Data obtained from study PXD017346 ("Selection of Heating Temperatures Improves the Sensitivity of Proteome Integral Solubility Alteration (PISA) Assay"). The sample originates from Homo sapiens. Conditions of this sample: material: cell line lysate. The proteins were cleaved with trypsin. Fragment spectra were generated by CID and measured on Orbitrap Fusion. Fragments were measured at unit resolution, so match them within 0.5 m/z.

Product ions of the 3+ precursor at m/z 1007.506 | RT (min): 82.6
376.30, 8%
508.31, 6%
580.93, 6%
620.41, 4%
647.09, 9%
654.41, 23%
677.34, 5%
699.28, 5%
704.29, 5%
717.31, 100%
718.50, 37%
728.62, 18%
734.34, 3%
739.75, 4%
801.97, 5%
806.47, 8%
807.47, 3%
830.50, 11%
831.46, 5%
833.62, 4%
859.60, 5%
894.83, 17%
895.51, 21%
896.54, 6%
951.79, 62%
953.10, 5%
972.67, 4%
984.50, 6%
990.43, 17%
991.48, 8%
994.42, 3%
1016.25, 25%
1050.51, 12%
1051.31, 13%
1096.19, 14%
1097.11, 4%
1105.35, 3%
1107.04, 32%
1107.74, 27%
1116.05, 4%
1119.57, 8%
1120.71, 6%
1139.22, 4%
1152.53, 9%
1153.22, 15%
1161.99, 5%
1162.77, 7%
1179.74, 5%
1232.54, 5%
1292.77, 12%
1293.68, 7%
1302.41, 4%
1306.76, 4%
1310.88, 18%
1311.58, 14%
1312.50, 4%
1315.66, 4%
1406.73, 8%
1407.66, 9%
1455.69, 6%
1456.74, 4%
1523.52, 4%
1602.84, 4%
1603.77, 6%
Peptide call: (tmt)-FMPIM(ox)QWLYFDALEC(cam)LPEDK(tmt) (confidence 0.75) / (tmt)-FM(ox)PIMQWLYFDALEC(cam)LPEDK(tmt) (confidence 0.20)
The site of the modification is ambiguous.
From protein: Ubiquitin-like modifier-activating enzyme 1 (UBA1, P22314); Location: 417-436; Protein's organism: Homo sapiens; Precursor neutral mass: 3019.496 Da
Interpreted peaks for the first candidate:
376.30, 8% y1
508.31, 6% b2
580.93, 6% none
620.41, 4% y3
647.09, 9% b8^2
654.41, 23% none
677.34, 5% none
699.28, 5% none
704.29, 5% none
717.31, 100% y4
718.50, 37% none
728.62, 18% b9^2
734.34, 3% none
739.75, 4% none
801.97, 5% b10^2
806.47, 8% none
807.47, 3% none
830.50, 11% y5
831.46, 5% y5 13C
833.62, 4% none
859.60, 5% b11^2
894.83, 17% b12^2
895.51, 21% none
896.54, 6% none
951.79, 62% b13^2
953.10, 5% none
972.67, 4% none
984.50, 6% none
990.43, 17% y6
991.48, 8% y6 13C
994.42, 3% none
1016.25, 25% b14^2
1050.51, 12% none
1051.31, 13% none
1096.19, 14% b15^2
1097.11, 4% none
1105.35, 3% none
1107.04, 32% none
1107.74, 27% none
1116.05, 4% none
1119.57, 8% y7
1120.71, 6% y7 13C
1139.22, 4% none
1152.53, 9% b16^2 or y16^2
1153.22, 15% none
1161.99, 5% none
1162.77, 7% none
1179.74, 5% b7
1232.54, 5% y8
1292.77, 12% b8
1293.68, 7% b8 13C
1302.41, 4% none
1306.76, 4% none
1310.88, 18% none
1311.58, 14% none
1312.50, 4% none
1315.66, 4% none
1406.73, 8% none
1407.66, 9% none
1455.69, 6% b9
1456.74, 4% b9 13C
1523.52, 4% none
1602.84, 4% b10
1603.77, 6% none